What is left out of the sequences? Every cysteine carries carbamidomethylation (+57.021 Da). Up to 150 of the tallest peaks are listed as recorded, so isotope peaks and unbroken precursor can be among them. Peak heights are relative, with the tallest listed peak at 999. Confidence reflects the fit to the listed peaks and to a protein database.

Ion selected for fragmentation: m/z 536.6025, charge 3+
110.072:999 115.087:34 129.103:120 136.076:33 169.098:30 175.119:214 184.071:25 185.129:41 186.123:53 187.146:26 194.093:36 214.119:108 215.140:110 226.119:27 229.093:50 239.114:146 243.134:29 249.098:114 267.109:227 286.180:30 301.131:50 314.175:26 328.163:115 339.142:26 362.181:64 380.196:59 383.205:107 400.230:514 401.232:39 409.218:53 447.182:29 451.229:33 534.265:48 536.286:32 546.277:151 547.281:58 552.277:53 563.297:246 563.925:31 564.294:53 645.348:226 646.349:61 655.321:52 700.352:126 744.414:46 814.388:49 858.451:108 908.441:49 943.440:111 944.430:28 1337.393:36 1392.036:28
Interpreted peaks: 175.12: y1, 400.23: y3, 563.30: y4, 700.35: y5, 814.39: y6, 943.44: y7, 267.11: b2, 380.20: b3, 451.23: b4, 226.12: b4²⁺, 552.28: b5, 908.44: b8, 383.21: y3-NH3, 249.10: b2-H2O, 362.18: b3-H2O, 534.27: b5-H2O, 239.11: a2, 185.13: internal LA, 187.15: internal TI-CO, 215.14: internal TI, 243.13: internal EL, 301.13: internal HY, 110.07: imm H, 136.08: imm Y, 401.23: y3 13C
First choice: HELATIENHYPQR (99%)
Chemical formula: C70H106N22O22 | Calculated monoisotopic mass: 1606.7852 Da | Matched intensity: 68% | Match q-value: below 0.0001 | Source protein: NADH-cytochrome b5 reductase 2 (mcr-1, Q7SFY2) | Protein positions: 249-261 | Protein's organism: Neurospora crassa | Order taken from the database: H1-E2, P11-Q12

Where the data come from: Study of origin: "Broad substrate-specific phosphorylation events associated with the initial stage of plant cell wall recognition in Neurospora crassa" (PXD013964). The sample was taken from Neurospora crassa. The enzyme used for digestion was trypsin. Mass spectrometer: Q Exactive.